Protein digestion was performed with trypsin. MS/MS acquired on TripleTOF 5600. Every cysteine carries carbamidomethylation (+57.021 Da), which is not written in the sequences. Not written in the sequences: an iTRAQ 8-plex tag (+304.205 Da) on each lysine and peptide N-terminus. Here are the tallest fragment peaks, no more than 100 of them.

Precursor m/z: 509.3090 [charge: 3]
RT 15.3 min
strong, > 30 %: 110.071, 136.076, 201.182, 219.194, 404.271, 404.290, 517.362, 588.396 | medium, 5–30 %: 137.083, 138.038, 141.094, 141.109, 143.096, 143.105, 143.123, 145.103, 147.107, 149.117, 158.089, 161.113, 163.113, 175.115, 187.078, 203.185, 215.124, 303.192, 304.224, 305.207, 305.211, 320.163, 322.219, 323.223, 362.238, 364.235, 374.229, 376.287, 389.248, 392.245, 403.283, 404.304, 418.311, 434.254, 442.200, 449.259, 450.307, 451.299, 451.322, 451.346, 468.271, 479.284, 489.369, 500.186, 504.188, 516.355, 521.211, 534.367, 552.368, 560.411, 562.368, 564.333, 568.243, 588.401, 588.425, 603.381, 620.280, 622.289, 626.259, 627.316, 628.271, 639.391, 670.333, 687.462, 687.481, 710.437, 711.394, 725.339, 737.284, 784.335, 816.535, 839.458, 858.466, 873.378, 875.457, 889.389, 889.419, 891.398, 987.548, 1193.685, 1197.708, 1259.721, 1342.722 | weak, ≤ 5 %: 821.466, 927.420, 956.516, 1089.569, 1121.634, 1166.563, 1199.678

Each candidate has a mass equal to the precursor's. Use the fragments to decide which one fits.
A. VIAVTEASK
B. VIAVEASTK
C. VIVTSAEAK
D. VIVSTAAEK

Option B, VIAVEASTK.

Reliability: 99%
Peaks accounted for: 305.211: tag ion; 376.287: a1; 404.290: b1; 451.322: y1; 489.369: a2; 517.362: b2; 534.367: y2-H2O; 552.368: y2; 560.411: a3; 588.401: b3; 639.391: y3; 687.462: b4; 710.437: y4; 816.535: b5; 821.466: y5-H2O; 839.458: y5